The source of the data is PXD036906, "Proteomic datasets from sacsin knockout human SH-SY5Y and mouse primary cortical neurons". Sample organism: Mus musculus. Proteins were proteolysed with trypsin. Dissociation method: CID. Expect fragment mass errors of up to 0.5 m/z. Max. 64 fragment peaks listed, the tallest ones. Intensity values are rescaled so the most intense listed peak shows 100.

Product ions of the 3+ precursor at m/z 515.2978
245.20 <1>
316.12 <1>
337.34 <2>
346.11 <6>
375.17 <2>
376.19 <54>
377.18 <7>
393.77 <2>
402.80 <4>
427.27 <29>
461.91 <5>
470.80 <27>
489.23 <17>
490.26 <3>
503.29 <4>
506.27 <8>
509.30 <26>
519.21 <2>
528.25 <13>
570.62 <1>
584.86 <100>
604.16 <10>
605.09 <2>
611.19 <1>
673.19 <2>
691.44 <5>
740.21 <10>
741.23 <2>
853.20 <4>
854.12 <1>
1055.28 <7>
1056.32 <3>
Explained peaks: 346.11 = y4(2+), 376.19 = y1, 402.80 = y5(2+), 427.27 = b5(2+), 470.80 = b6(2+), 489.23 = y2, 490.26 = y2+i, 503.29 = y7(2+), 509.30 = prec-18(3+), 528.25 = b7(2+), 584.86 = b8(2+), 604.16 = y3, 605.09 = y3+i, 611.19 = b3, 673.19 = y4-18, 691.44 = y4, 740.21 = b4, 741.23 = b4+i, 853.20 = b5, 854.12 = b5+i, 1055.28 = b7, 1056.32 = b7+i
Interpretation: (+229.16)-FYAELSDLK(+229.16) (prob. 0.99)
Elemental formula: C67[13C]8H116N12[15N]2O20
Theoretical neutral mass: 1542.8699 Da
Mass error: +1.1 ppm
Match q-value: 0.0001
From protein: EH domain-binding protein 1 (Ehbp1, Q69ZW3)
Measured neutral mass: 1542.872 Da